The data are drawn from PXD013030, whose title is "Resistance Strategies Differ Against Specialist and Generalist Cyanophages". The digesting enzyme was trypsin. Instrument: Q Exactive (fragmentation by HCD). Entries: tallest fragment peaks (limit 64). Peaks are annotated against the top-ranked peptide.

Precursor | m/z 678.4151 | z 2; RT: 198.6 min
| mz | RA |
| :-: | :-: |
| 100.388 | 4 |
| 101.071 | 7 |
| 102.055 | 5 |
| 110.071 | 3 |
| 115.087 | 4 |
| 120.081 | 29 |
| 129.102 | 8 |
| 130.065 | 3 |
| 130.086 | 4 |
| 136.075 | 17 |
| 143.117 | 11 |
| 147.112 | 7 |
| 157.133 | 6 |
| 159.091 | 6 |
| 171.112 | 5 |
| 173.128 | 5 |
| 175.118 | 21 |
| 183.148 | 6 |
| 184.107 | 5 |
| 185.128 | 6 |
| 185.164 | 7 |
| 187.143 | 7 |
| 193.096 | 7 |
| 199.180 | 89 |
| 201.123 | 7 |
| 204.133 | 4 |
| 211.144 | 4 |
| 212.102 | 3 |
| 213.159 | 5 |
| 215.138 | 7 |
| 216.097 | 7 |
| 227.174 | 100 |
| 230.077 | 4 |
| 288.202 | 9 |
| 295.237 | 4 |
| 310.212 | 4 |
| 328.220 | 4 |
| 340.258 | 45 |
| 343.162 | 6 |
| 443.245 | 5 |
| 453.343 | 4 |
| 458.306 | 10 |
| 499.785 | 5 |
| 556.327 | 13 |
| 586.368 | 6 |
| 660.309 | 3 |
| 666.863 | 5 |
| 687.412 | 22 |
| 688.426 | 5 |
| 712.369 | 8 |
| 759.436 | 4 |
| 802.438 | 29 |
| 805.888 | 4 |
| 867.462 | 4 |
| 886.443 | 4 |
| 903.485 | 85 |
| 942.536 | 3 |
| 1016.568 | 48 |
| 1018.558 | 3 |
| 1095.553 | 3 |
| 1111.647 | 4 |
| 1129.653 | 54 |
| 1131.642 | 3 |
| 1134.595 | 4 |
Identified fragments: b2+ 227.174; a2+ 199.180; y8+ 903.485; y10+ 1129.653; y9+ 1016.568; b3+ 340.258; y7+ 802.438; y6+ 687.412; y1+ 175.118; y10-H2O++ 556.327; int GI-CO 143.117; y4+ 458.306; y2+ 288.202; imm Q 101.071; int LT-CO 187.143; int LT 215.138; y5+ 586.368; y9-H2O++ 499.785; int GI 171.112; y8-H2O++ 443.245; int LLT-H2O 310.212; int LLT 328.220; b4+ 453.343; y10-H2O+ 1111.647
Matches:
- LILLTDTQGILR, 99%
Modifications: none; Mass error: -2.0 ppm; Explained intensity: 72%; Observed mass: 1354.816 Da; Stretches of unproven order: G9-I10